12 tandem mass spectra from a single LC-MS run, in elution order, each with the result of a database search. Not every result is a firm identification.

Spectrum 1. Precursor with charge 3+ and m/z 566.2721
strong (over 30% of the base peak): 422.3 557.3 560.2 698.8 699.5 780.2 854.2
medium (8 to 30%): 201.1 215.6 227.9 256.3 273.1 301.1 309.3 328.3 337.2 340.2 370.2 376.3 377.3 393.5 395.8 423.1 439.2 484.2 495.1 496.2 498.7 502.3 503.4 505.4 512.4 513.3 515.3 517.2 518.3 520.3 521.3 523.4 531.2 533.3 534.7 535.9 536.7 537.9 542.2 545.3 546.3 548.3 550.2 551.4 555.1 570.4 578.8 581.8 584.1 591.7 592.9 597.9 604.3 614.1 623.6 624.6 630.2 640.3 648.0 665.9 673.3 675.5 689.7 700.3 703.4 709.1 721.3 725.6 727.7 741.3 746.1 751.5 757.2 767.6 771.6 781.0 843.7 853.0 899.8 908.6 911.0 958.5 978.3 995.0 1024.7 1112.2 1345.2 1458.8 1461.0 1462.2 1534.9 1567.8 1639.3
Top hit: HYTEHADGLC[+57.0215]HK[+229.1629] (confidence 99%)
Chemical formula: C70[13C]4H110N21[15N]O22S; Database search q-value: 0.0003
Assignments:
mz,ion
273.1,a2
301.1,b2
370.2,b6^2
376.3,y1
422.3,y5^2
513.3,y2
515.3,y7^2
531.2,b4
560.2,precursor-H2O^3
592.9,b10^2
673.3,y3
698.8,y10^2
780.2,y11^2
854.2,b7
958.5,y6

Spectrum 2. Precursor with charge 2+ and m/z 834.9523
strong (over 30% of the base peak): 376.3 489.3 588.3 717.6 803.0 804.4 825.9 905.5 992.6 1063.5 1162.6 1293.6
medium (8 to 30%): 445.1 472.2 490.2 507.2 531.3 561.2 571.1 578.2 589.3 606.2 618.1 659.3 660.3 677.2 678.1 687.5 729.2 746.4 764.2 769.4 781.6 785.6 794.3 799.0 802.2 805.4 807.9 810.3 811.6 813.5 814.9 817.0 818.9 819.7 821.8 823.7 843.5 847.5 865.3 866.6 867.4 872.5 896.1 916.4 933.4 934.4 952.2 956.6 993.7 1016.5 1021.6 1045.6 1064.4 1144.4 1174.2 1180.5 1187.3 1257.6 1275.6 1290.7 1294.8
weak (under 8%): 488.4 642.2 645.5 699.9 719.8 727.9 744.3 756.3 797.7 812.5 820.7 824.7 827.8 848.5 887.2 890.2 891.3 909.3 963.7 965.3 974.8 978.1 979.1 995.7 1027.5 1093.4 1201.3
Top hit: YAGSQVASTSEVLK[+229.1629] (confidence 99%)
Chemical formula: C70[13C]4H122N17[15N]O25; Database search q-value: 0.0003
Assignments:
mz,ion
376.3,y1
489.3,y2
490.2,y2 isotope
507.2,b5
578.2,a6
588.3,y3
606.2,b6
659.3,b7-H2O
660.3,b7-H2O isotope
677.2,b7
678.1,b7 isotope
717.6,y4 or y12^2
744.3,y13-H2O^2
804.4,y5
805.4,y5 isotope
825.9,precursor-H2O^2
865.3,b9
905.5,y6
992.6,y7
993.7,y7 isotope
1063.5,y8
1064.4,y8 isotope
1162.6,y9
1180.5,b12
1275.6,b13-H2O
1290.7,y10
1293.6,b13
1294.8,b13 isotope

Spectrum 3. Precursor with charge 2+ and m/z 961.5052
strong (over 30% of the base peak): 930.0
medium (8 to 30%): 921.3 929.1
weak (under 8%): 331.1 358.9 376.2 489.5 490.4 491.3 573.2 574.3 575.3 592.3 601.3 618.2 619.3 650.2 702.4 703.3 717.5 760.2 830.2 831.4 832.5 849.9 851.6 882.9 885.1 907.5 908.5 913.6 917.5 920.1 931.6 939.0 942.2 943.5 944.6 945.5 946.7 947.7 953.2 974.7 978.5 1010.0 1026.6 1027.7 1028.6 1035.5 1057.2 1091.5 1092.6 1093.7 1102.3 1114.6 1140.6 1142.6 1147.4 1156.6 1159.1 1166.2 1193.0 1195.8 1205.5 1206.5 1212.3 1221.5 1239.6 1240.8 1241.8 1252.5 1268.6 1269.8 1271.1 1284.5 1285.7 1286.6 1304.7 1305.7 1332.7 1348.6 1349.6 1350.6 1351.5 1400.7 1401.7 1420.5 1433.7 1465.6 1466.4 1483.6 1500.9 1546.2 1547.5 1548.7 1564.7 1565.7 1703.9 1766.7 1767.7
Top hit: [+229.1629]-EVDEQM[+15.9949]LN[+0.9840]VQNK[+229.1629] (confidence 35%); [+229.1629]-EVDEQ[+0.9840]M[+15.9949]LNVQNK[+229.1629] (confidence 30%); [+229.1629]-EVDEQM[+15.9949]LNVQNK[+229.1629] via the M+1 peak (confidence 5%)
Assignments for the first candidate:
mz,ion
376.2,y1
573.2,b3
618.2,y3
702.4,b4
717.5,y4
945.5,y6
1349.6,y9

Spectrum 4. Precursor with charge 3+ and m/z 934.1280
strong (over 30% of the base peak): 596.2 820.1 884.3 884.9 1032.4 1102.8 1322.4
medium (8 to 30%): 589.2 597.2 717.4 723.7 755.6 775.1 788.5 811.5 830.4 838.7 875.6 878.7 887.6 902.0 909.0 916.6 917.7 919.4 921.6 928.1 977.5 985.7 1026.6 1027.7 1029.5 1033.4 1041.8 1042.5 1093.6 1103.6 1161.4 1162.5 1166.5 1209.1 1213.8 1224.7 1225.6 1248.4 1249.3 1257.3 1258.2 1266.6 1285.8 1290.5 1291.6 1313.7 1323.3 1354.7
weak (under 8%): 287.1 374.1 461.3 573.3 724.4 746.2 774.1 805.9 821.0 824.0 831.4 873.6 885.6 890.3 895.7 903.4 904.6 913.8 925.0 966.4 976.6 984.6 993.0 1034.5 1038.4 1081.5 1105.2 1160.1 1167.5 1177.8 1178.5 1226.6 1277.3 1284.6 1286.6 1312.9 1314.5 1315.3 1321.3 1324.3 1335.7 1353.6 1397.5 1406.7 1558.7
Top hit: [+229.1629]-GPPDFSSDEEREPTPVLGSGAAAAGR via the M+1 peak (confidence 90%)
Chemical formula: C116[13C]4H188N33[15N]O43
Assignments:
mz,ion
287.1,b1
374.1,y4
573.3,y7
596.2,b4
597.2,b4 isotope
717.4,y9
755.6,y16^2
788.5,b12^2
820.1,y17^2
830.4,y10 or b6
875.6,y18-H2O^2
884.9,y18^2
887.6,b14^2
928.1,precursor-H2O^3
985.7,y20^2 or b16^2
1026.6,y12
1027.7,y12 isotope
1032.4,b8
1033.4,b8 isotope
1042.5,b17^2
1093.6,y22-H2O^2
1102.8,y22^2
1160.1,y23^2
1161.4,b9
1162.5,b9 isotope
1213.8,b22^2
1224.7,y14
1225.6,y14 isotope
1257.3,y25^2
1284.6,b24^2
1290.5,b10
1291.6,b10 isotope
1335.7,y15-H2O
1353.6,y15
1558.7,b12-NH3

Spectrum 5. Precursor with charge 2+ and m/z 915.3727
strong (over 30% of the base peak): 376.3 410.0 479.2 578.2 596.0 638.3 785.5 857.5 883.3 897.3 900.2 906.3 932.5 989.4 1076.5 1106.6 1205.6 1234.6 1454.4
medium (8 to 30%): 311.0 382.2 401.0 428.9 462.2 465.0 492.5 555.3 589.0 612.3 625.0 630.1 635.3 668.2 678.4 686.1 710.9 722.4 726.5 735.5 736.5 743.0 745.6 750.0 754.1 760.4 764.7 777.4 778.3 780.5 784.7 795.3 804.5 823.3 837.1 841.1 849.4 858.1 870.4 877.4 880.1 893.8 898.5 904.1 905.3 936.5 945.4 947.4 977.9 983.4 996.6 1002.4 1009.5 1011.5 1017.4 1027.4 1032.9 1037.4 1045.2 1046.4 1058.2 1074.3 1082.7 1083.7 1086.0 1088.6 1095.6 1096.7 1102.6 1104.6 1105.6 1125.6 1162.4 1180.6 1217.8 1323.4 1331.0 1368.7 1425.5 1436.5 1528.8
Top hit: C[+57.0215]DEGYESGFM[+15.9949]MMK[+229.1629] (confidence 98%)
Chemical formula: C73[13C]4H117N16[15N]O26S4; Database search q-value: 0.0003
Assignments:
mz,ion
376.3,y1
462.2,b4
625.0,b5
638.3,y3
754.1,b6
785.5,y4
823.3,b7-H2O
841.1,b7
906.3,precursor-H2O^2
932.5,y5
989.4,y6
1045.2,b9
1076.5,y7
1205.6,y8
1323.4,b11
1368.7,y9
1425.5,y10
1436.5,b12-H2O
1454.4,b12

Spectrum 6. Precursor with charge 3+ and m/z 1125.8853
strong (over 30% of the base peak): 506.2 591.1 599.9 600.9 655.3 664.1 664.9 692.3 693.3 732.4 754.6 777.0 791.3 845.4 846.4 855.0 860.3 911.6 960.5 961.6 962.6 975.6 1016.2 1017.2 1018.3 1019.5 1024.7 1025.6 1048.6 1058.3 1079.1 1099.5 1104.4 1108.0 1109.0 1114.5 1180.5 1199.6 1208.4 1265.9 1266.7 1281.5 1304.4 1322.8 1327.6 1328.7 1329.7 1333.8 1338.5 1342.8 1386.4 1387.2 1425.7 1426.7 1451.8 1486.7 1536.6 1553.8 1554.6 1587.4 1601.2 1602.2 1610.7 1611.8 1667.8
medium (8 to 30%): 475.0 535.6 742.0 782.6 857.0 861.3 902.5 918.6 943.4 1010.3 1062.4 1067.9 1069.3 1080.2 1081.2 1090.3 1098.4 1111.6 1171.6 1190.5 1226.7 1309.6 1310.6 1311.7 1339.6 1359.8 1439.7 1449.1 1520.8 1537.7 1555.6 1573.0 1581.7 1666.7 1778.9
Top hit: [+229.1629]-FEGEPATHTQ[+0.9840]PGVQLQSNTYDLQESNVR (confidence 35%); [+229.1629]-FEGEPATHTQPGVQLQ[+0.9840]SNTYDLQESNVR (confidence 30%); [+229.1629]-FEGEPATHTQPGVQLQSN[+0.9840]TYDLQESNVR (confidence 15%); [+229.1629]-FEGEPATHTQPGVQLQSNTYDLQESNVR via the M+1 peak (confidence 5%)
Assignments for the first candidate:
mz,ion
664.9,b10^2
692.3,b4
732.4,y6
742.0,b12^2
845.4,y7
943.4,b7-H2O or y8-NH3
960.5,y8
1019.5,b17^2
1024.7,y18^2
1098.4,b8
1171.6,a9
1199.6,b9
1311.7,b10-NH3
1322.8,b22^2
1338.5,y11
1339.6,y11 isotope
1342.8,y24^2
1387.2,b23^2
1425.7,y12 or b11
1553.8,y13
1554.6,y13 isotope
1581.7,b13
1601.2,b27^2
1666.7,y14

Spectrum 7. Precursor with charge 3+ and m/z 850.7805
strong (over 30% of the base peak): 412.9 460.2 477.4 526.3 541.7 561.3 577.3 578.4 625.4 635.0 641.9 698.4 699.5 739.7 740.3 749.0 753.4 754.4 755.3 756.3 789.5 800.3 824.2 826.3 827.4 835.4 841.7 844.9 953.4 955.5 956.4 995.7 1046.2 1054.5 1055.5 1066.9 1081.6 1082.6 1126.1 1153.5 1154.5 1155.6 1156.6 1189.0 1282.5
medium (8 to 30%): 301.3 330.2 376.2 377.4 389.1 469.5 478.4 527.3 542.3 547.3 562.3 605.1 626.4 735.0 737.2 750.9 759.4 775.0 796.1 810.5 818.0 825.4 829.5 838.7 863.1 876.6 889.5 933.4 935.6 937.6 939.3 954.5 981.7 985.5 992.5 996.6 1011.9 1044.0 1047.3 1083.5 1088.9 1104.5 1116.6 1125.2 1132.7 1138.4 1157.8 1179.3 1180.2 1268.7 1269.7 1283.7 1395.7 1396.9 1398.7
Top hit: [+229.1629]-APQVQAEEAELTVEAGHTATLR (confidence 99%)
Chemical formula: C106[13C]4H181N30[15N]O38; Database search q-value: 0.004; Peptide ends: one end was not made by the enzyme
Assignments:
mz,ion
301.3,b1
389.1,y3
460.2,y4
526.3,b3
561.3,y5
625.4,b4
635.0,y12^2
698.4,y6
735.0,y14^2
749.0,b12^2
750.9,y21^3
753.4,b5
754.4,b5 isotope
755.3,y7
789.5,b13-H2O^2
824.2,b6
825.4,b6 isotope
826.3,y8
827.4,y8 isotope
844.9,precursor-H2O^3
863.1,b14^2
889.5,b15-H2O^2
953.4,b7
954.5,b7 isotope
955.5,y9
956.4,y9 isotope
995.7,b17^2
1046.2,b18^2
1054.5,y10
1055.5,y10 isotope
1081.6,b19^2
1082.6,b8
1083.5,b8 isotope
1126.1,y21^2
1153.5,b9
1155.6,y11
1189.0,b21^2
1268.7,y12
1269.7,y12 isotope
1282.5,b10
1283.7,b10 isotope
1395.7,b11

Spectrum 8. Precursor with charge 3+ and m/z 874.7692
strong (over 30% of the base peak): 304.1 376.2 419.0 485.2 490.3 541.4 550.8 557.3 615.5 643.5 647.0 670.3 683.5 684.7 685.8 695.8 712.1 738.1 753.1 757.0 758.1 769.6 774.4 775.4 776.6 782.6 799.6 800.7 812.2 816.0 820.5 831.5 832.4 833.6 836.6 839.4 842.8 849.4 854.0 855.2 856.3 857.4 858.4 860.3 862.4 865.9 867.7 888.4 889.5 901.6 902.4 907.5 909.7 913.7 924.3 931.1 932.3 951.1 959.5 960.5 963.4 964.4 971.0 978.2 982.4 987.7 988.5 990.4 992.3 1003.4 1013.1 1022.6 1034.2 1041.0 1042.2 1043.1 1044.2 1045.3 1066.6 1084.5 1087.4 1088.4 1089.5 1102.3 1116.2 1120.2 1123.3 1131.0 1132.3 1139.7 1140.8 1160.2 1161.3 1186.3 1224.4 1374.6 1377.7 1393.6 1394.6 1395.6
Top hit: [+229.1629]-VGVVQ[+0.9840]YSHEGTFEAIQLDDER (confidence 70%)
Assignments:
mz,ion
304.1,y2
419.0,y3
485.2,b3
775.4,y6
888.4,y7
889.5,y7 isotope
959.5,y8
963.4,b7
1045.3,b17^2
1088.4,y9
1160.2,b19^2
1393.6,y12
1394.6,y12 isotope

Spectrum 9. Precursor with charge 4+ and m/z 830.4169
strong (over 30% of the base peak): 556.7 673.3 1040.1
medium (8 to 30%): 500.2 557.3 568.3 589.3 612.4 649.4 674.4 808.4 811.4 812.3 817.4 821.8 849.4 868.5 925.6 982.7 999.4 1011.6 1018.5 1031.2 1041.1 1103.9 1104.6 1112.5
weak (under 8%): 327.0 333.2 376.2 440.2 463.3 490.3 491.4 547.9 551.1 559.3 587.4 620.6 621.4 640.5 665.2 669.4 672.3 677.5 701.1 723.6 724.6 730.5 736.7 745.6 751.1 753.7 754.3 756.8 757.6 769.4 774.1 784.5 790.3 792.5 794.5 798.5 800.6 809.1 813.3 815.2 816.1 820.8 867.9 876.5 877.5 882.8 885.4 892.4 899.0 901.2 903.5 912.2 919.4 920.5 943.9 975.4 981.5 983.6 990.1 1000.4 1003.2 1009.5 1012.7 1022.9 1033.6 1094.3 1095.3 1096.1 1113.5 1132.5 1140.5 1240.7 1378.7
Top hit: [+229.1629]-TDLNPDNLQGGDDLDPN[+0.9840]YVLSSRVRTGR via the M+1 peak (confidence 80%)
Assignments:
mz,ion
333.2,y3
500.2,b7^2
556.7,b8^2
559.3,b3
649.4,b10^2 or y17-H2O^3
673.3,b4
674.4,b4 isotope
811.4,y14^2
849.4,b14^2
868.5,b6-NH3
885.4,b6
982.7,y17^2
999.4,b7
1000.4,b7 isotope
1103.9,y20^2
1112.5,b8
1113.5,b8 isotope

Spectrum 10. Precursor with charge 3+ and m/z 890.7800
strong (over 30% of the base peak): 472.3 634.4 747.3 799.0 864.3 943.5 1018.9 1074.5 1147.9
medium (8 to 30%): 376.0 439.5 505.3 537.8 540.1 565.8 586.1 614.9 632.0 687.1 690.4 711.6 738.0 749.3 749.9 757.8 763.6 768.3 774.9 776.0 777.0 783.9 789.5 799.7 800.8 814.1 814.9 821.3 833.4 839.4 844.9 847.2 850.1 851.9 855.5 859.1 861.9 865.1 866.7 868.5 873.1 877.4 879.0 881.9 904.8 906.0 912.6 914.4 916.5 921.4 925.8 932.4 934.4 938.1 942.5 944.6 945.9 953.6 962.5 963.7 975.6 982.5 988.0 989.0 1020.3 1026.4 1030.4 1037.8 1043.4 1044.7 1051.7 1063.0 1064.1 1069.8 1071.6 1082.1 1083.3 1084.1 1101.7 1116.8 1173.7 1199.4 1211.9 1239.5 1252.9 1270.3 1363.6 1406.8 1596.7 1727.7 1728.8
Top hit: VWAHYEEQPVEEVMPVLEEK[+229.1629] (confidence 99%)
Chemical formula: C119[13C]4H185N26[15N]O37S; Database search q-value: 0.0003
Assignments:
mz,ion
472.3,y6^2
505.3,y2
634.4,y3
747.3,y4
749.3,b12^2
768.3,b6-H2O
799.0,b13^2
855.5,b14-H2O^2
864.3,b14^2
943.5,y6
944.6,y6 isotope
962.5,b16^2
1018.9,b17^2
1026.4,b8-NH3
1043.4,b8
1074.5,y7
1147.9,b19^2
1173.7,y8
1239.5,b10
1596.7,b13
1727.7,b14
1728.8,b14 isotope

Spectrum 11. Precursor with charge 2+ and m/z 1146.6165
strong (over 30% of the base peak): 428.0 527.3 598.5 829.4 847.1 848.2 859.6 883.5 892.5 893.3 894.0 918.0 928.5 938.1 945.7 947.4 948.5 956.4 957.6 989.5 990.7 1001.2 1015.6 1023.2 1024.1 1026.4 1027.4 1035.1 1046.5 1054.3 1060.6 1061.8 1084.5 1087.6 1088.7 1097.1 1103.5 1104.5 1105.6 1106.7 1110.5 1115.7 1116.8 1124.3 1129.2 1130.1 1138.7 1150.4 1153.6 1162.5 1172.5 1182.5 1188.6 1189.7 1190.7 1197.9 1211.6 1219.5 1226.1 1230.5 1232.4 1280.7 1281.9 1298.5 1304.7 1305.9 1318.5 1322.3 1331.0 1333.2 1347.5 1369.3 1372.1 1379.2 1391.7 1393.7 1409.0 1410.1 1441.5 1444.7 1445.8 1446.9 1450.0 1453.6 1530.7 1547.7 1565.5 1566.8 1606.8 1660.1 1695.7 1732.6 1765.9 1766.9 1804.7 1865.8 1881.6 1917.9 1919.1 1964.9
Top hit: [+229.1629]-VVVAENFDEIVNN[+0.9840]ENK[+229.1629] (confidence 10%); [+229.1629]-VVVAENFDEIVNNEN[+0.9840]K[+229.1629] (confidence 10%); [+229.1629]-VVVAENFDEIVN[+0.9840]NENK[+229.1629] (confidence 5%)
Too few site-determining ions to place the modification firmly.
Assignments for the first candidate:
mz,ion
527.3,b3
598.5,b4
883.5,y13^2
947.4,y6
1060.6,y7
1103.5,b8
1189.7,y8
1190.7,y8 isotope
1304.7,y9
1305.9,y9 isotope
1444.7,b11
1765.9,y13
1766.9,y13 isotope

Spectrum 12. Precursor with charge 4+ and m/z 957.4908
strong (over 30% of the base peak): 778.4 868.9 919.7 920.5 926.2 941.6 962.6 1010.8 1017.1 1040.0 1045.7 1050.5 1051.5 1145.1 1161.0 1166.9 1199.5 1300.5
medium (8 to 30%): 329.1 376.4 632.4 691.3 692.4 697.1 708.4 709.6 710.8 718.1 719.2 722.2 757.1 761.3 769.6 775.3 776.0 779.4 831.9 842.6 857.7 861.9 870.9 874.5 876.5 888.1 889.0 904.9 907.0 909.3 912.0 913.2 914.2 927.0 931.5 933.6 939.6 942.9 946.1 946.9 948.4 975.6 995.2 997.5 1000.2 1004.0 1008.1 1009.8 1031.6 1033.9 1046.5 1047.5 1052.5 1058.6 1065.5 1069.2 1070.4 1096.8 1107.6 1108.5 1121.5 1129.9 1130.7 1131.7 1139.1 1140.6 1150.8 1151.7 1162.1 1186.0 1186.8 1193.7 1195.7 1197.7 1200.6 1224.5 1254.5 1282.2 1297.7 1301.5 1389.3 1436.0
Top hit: [+229.1629]-VPLVAPEDLRDDIIENAPTTHTEEYSGEEK[+229.1629] via the M+1 peak (confidence 80%); [+229.1629]-VPLVAPEDLRDDIIEN[+0.9840]APTTHTEEYSGEEK[+229.1629] (confidence 5%)
Assignments for the first candidate:
mz,ion
329.1,b1
376.4,y1
691.3,y4
718.1,b11^2
761.3,y5-NH3
778.4,y5
779.4,y5 isotope
831.9,b13^2
868.9,y13^2
919.7,b23^3
926.2,y22^3
941.6,y6
962.6,b24^3
1017.1,b25^3 or y16-H2O^2
1040.0,y25^3
1045.7,b17^2
1050.5,b8
1051.5,b8 isotope
1070.4,y7
1139.1,y18^2
1166.9,y29^3
1199.5,y8
1200.6,y8 isotope
1300.5,y9
1301.5,y9 isotope

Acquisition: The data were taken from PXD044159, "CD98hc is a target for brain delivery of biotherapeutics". Sample source (organism): Homo sapiens. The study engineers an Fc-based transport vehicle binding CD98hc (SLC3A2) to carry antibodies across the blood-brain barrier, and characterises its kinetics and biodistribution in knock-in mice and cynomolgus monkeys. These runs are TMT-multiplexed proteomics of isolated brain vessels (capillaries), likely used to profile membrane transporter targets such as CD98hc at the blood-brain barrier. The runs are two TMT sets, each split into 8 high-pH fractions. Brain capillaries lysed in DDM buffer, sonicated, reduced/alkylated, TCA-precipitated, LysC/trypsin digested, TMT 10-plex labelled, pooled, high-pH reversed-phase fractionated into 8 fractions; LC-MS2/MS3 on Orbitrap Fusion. The protease here was trypsin. The instrument in this experiment was Orbitrap Fusion; ions were fragmented by CID. Low-resolution MS/MS; allow 0.5 m/z on fragment masses.